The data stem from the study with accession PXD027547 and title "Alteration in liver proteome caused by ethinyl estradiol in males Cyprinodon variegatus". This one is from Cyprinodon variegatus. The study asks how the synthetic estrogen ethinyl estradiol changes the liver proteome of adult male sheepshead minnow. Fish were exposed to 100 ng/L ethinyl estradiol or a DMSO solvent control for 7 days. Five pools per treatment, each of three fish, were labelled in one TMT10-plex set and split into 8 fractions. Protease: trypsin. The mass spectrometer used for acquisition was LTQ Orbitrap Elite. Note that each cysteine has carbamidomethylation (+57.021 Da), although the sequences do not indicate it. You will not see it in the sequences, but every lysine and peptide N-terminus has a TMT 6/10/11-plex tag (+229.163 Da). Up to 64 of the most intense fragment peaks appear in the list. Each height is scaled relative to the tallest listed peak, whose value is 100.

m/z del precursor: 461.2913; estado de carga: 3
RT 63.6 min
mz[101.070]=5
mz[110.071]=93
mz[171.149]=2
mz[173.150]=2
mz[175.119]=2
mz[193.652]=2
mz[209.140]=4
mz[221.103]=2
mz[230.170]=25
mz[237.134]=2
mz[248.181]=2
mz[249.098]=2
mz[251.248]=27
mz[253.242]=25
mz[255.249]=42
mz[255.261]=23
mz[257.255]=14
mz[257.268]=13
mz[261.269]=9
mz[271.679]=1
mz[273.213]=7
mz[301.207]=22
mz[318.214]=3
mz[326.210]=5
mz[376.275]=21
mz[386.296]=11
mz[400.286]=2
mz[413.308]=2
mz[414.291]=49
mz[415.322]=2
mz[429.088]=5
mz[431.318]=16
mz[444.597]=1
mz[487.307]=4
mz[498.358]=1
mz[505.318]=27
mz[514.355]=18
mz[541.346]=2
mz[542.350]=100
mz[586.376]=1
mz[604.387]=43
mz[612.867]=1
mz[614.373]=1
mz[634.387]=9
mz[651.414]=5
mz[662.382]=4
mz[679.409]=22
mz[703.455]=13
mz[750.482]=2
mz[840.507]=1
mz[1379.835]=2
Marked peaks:
m/z 101.07: imm(Q)
m/z 110.07: imm(H)
m/z 209.14: int(HV-CO)
m/z 230.17: tag ion
m/z 237.13: int(HV)
m/z 273.21: a1+
m/z 301.21: b1+
m/z 376.28: y1+
m/z 386.30: a2+
m/z 414.29: b2+
m/z 487.31: y2-H2O+
m/z 505.32: y2+
m/z 514.36: a3+
m/z 542.35: b3+
m/z 586.38: y3-H2O+
m/z 604.39: y3+
m/z 651.41: a4+
m/z 662.38: b4-NH3+
m/z 679.41: b4+
m/z 703.46: y4+
m/z 840.51: y5+
Best candidate: AIQHVVEK
Probability correct: 0.99
Chemical formula: C57[13C]8H110N14[15N]2O16; Monoisotopic mass: 1380.8495 Da; Precursor error: +1.9 ppm; Matched intensity: 68%; Cleavages seen: 7 of 7; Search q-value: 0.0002; Stretches of unproven order: none